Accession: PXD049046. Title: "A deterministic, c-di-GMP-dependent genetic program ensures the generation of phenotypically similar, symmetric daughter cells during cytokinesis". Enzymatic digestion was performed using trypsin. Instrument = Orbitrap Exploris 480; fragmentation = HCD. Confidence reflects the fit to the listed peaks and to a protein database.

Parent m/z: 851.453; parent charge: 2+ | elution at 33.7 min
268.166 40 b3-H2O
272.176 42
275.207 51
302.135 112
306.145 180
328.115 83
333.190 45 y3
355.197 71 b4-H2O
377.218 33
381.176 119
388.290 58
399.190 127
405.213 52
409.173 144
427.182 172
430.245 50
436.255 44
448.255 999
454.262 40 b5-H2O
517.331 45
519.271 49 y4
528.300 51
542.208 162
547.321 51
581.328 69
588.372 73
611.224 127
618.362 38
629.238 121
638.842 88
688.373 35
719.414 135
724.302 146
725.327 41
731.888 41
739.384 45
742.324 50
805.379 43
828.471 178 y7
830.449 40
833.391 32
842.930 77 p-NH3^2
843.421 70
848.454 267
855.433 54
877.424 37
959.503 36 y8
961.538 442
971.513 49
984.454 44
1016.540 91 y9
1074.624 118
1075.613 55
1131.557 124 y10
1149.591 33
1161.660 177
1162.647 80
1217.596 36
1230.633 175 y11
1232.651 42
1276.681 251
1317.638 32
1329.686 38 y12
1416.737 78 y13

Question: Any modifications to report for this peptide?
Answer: The answer is no.

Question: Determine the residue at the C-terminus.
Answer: Arginine, symbol R.

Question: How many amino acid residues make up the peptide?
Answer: The peptide has 16 residues.

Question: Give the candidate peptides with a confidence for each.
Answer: ATISVVDGMPIVWASR [0.99]

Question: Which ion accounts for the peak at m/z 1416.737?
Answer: m/z 1416.737 is labelled y13, which refers to the last 13 residues (SVVDGMPIVWASR), charge 1+.

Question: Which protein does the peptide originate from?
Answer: Glycosyl transferase (BHS09_37275, A0AAE6KW40), residues 76 to 91; it is shared, with other genes numbering 1.

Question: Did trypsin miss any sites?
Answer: No, none.